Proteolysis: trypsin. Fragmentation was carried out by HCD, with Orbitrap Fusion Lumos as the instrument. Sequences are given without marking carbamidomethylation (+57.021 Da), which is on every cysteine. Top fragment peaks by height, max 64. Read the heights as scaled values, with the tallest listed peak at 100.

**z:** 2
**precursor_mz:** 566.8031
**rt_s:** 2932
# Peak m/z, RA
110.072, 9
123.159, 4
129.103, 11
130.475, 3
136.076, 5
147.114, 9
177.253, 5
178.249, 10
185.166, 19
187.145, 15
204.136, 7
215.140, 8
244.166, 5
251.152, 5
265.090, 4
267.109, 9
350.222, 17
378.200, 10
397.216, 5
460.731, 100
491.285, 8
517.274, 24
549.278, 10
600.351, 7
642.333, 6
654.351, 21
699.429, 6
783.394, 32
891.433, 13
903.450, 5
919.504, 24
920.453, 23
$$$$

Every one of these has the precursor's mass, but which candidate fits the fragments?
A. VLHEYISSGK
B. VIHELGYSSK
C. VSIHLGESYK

It's A: VLHEYISSGK.

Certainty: confident
Marked peaks: 110.07 [imm H] | 129.10 [y1-18] | 136.08 [imm Y] | 147.11 [y1] | 185.17 [a2] | 204.14 [y2] | 251.15 [internal-LH] | 267.11 [internal-HE] | 350.22 [b3] | 378.20 [y4] | 460.73 [y8^2+] | 491.29 [y5] | 517.27 [y9^2+] | 642.33 [b5] | 654.35 [y6] | 783.39 [y7] | 920.45 [y8]